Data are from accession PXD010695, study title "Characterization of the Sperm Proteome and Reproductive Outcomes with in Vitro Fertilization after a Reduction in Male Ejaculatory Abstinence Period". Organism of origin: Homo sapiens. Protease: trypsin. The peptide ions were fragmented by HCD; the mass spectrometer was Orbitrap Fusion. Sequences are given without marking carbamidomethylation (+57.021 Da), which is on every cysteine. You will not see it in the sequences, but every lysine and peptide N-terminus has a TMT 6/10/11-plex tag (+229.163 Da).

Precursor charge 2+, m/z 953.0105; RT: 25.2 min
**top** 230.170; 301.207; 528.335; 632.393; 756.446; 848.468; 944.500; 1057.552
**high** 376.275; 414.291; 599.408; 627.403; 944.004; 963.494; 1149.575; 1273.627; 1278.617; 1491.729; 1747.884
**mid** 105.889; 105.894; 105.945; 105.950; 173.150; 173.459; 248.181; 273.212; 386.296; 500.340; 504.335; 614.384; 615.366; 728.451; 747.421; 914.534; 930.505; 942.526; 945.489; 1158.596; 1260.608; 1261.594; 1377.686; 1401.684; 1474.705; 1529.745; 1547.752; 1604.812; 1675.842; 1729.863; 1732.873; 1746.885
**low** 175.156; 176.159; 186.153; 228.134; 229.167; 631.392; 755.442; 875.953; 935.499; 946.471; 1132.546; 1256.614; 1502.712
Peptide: ALNVEWDTDQQK
Reliability: almost certain, 99%
Not ruled out: none
Theoretical neutral mass: 1904.0045 Da | Precursor mass error: +1.0 ppm | Backbone bonds with an ion: 11 of 11 | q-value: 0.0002 | Protein: Leucine-rich repeat-containing protein 37B (LRRC37B, Q96QE4) | Location: 861-872 | Measured neutral mass: 1904.006 Da | Order not shown by the fragments: none
Fragment assignments: 376.275 (y1); 504.335 (y2); 632.393 (y3); 747.421 (y4); 848.468 (y5); 963.494 (y6); 1149.575 (y7); 1278.617 (y8); 1377.686 (y9); 1491.729 (y10); 1604.812 (y11); 301.207 (b1); 414.291 (b2); 528.335 (b3); 627.403 (b4); 756.446 (b5); 942.526 (b6); 1057.552 (b7); 1158.596 (b8); 1273.627 (b9); 1401.684 (b10); 1529.745 (b11); 614.384 (y3-H2O); 615.366 (y3-NH3); 945.489 (y6-H2O); 946.471 (y6-NH3); 1132.546 (y7-NH3); 1260.608 (y8-H2O); 1261.594 (y8-NH3); 1474.705 (y10-NH3); 273.212 (a1); 386.296 (a2); 500.340 (a3); 599.408 (a4); 728.451 (a5); 914.534 (a6); 944.004 (parent-H2O^2); 944.500 (parent-NH3^2); 228.134 (internal LN); 230.170 (whole tag)